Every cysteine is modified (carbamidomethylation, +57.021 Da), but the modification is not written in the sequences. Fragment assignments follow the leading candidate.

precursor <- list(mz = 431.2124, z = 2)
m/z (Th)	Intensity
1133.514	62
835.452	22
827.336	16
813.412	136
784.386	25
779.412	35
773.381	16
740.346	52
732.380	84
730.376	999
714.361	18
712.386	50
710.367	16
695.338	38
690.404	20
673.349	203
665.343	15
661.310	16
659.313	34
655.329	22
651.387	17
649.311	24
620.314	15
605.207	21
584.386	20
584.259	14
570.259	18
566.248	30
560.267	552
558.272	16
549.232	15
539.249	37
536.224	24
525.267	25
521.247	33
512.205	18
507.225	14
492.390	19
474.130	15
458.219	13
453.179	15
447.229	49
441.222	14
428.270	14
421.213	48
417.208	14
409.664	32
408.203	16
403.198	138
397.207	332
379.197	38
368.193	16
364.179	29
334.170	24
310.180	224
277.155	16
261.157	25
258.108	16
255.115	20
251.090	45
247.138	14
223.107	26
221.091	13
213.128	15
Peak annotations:
  310.18 y2
  397.21 y3
  560.27 y4
  673.35 y5
  730.38 y6
  379.20 y3-H2O
  277.16 int(LY)
Peptide call: MGLYSYK
Confidence: secure, 99%
Calculated mass: 860.4102 Da
Precursor error: +0.0 ppm
Bonds covered: 5 of 6
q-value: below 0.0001
From protein: Na+/proline symporter (SAMN05444388_102380, A0A1M5J4D0)
Residues: 115-121
Neutral mass: 860.410 Da
Order not shown by the fragments: Y6-K7

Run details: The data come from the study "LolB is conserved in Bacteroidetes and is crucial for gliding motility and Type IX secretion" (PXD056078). The biological source of the sample is Flavobacterium johnsoniae. The enzyme used for digestion was trypsin. What were the spectra measured on? timsTOF Pro.